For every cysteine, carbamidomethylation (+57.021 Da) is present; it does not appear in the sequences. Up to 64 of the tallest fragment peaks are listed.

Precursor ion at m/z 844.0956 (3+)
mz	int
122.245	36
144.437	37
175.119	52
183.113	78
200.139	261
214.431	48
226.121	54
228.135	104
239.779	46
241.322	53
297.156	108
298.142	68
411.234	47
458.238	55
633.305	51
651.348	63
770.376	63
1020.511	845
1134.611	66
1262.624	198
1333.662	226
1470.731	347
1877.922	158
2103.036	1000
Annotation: {"y1 +R": 175.119, "y9": 1020.511, "y11 +EL": 1262.624, "y12 +A": 1333.662, "y13 +H": 1470.731, "y16 +PYF": 1877.922, "y19 +PGA": 2103.036, "b2 +QV": 228.135, "b3-18": 297.156, "b3-17": 298.142, "a2": 200.139, "int. PGAPYF": 633.305}
Likeliest peptide: QVSLPGAPYFHAELPSGEQIYAR (0.90)
Modified residues: none
Precursor error: -0.1 ppm
Intensity explained: 84%
Bond coverage: 8 of 22
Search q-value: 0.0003
Source protein: CWF19-like protein 1 (LOC113504400, A0A7E5WQN0)
Location: 449-471

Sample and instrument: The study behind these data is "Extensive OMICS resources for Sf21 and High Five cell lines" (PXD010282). Species listed for the study: Spodoptera frugiperda and Trichoplusia ni. The sample: strain: High Five; material: cells; extract: tryptic peptides, high pH reversed-phase prefractionated; method: MaxQuant Andromeda peak list, HCD FTMS. Proteolysis: trypsin. The peak lists were processed by MaxQuant, which moves fragments of known charge to their 1+ m/z.